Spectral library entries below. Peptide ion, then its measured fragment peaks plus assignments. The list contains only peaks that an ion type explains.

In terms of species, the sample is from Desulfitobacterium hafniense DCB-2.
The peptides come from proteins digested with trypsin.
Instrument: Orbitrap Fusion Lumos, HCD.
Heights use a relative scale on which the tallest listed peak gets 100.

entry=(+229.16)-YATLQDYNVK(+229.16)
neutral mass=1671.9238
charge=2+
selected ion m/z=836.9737
mz,height (%),label
136.076,5,Y immonium
230.172,100,whole tag
365.240,11,a1
376.279,27,y1
393.237,12,b1
464.273,8,b2
565.323,10,b3
678.407,7,b4
752.455,8,y4
921.494,8,b6
//
Match probability: 0.99

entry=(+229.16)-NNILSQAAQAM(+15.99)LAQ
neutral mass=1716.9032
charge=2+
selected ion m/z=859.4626
mz,height (%),label
147.077,32,y1
230.171,65,whole tag
458.259,63,b2
571.343,100,b3
684.428,86,b4
771.460,63,b5
899.519,84,b6
970.555,90,b7
1041.590,60,b8
1169.655,33,b9
1240.695,29,b10
//
Match probability: 0.99

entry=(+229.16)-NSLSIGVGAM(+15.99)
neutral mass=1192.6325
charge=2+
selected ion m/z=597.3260
mz,height (%),label
102.055,3,y1-CH4SO
157.098,5,int GV
166.054,100,y1
173.093,15,y2-CH4SO
214.119,3,int GVG
230.114,5,y3-CH4SO
230.171,28,whole tag
237.091,22,y2
294.113,14,y3
316.220,4,a1
344.214,11,b1
403.252,8,a2
413.238,2,b2-H2O
431.247,30,b2
516.336,8,a3
526.319,2,b3-H2O
544.331,33,b3
603.369,9,a4
613.353,21,b4-H2O
631.363,61,b4
716.453,9,a5
726.437,8,b5-H2O
744.447,19,b5
773.472,3,a6
801.469,78,b6
872.544,6,a7
900.538,10,b7
957.559,13,b8
//
Match probability: 0.99

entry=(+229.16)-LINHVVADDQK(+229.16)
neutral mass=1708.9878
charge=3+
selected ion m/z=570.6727
mz,height (%),label
110.072,100,H immonium
143.119,2,int VA-CO
171.114,2,int VA
171.150,5,int VV-CO
199.145,2,int VV
209.141,3,int HV-CO
224.116,3,int NH-CO
230.172,38,whole tag
237.136,1,int HV
252.111,1,int NH
286.142,1,int VAD
315.262,7,a1
343.257,20,b1
345.221,2,b4-H2O++
345.713,7,b4-NH3++
354.227,91,b4++
376.279,23,y1
395.249,1,b5-NH3++
403.761,12,b5++
428.347,3,a2
453.296,3,b6++
456.342,29,b2
486.328,3,y2-H2O
487.312,10,y2-NH3
504.339,43,y2
542.391,12,a3
619.367,22,y3
679.451,15,a4
690.420,8,b4-NH3
707.446,39,b4
717.372,1,y4-NH3
734.395,19,y4
787.421,1,y5-H2O
805.432,34,y5
806.517,2,b5
886.491,2,y6-H2O
904.501,31,y6
1003.570,3,y7
//
Match probability: 0.99

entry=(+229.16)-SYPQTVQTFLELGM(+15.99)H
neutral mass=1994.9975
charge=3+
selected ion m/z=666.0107
mz,height (%),label
101.071,4,Q immonium
110.072,13,H immonium
120.081,12,F immonium
136.076,4,Y immonium
156.077,40,y1
173.129,7,int TV-CO
201.124,3,int TV
212.104,8,int QT-H2O
221.129,6,int TF-CO
225.124,3,int LE-H2O
226.119,9,int PQ
228.135,4,int VQ
230.115,5,int QT
230.171,12,whole tag
233.165,3,int FL-CO
239.115,11,y2-CH4SO
243.135,5,int LE
249.124,6,int TF
261.160,3,int FL
285.103,4,y2-H2O
296.136,13,y3-CH4SO
300.156,2,int ELG
303.113,7,y2
317.204,16,b1
360.135,13,y3
362.209,3,int TFL
409.221,16,y4-CH4SO
452.273,14,a2
462.258,4,b2-H2O
473.219,11,y4
480.268,100,b2
538.264,8,y5-CH4SO
584.251,6,y5-H2O
602.261,4,y5
651.351,5,y6-CH4SO
677.384,11,a4
705.379,33,b4
715.348,8,y6
778.432,10,a5
788.416,31,b5-H2O
798.417,4,y7-CH4SO
806.426,35,b5
862.414,5,y7
887.486,4,b6-H2O
899.464,6,y8-CH4SO
905.495,16,b6
963.460,4,y8
1116.591,4,b8-H2O
//
Match probability: 0.99

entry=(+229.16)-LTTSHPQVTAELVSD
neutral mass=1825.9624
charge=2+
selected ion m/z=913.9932
mz,height (%),label
110.072,11,H immonium
173.093,3,int TA
185.166,2,int LV-CO
187.109,2,int VS
198.125,7,int PQ-CO
201.088,3,int AE
213.161,1,int LV
215.140,2,int EL-CO
221.078,4,y2
226.120,38,int PQ
230.171,8,whole tag
235.120,2,int HP
243.135,2,int EL
254.151,1,int VTA-H2O
272.162,1,int VTA
302.136,6,y3-H2O
314.173,2,int AEL
315.261,3,a1
325.189,17,int PQV
343.257,8,b1
401.205,2,int VTAE
415.221,3,y4-H2O
426.237,6,int PQVT
444.305,7,b2
488.777,2,b7-H2O++
497.275,7,int PQVTA
497.783,81,b7++
517.358,2,a3
527.342,3,b3-H2O
538.311,2,b8-H2O++
545.353,14,b3
547.317,35,b8++
588.836,46,b9-H2O++
597.841,17,b9++
604.391,8,a4
614.375,16,b4-H2O
624.354,20,b10-H2O++
626.318,9,int PQVTAE
632.385,60,b4
633.360,21,b10++
688.876,4,b11-H2O++
689.369,3,b11-NH3++
697.881,35,b11++
741.450,46,a5
751.434,21,b5-H2O
754.423,4,b12++
769.445,100,b5
966.562,3,a7
994.557,7,b7
1065.631,3,a8
1093.625,3,b8
1176.663,2,b9-H2O
1194.673,1,b9
1265.710,2,b10
1394.752,3,b11
//
Match probability: 0.99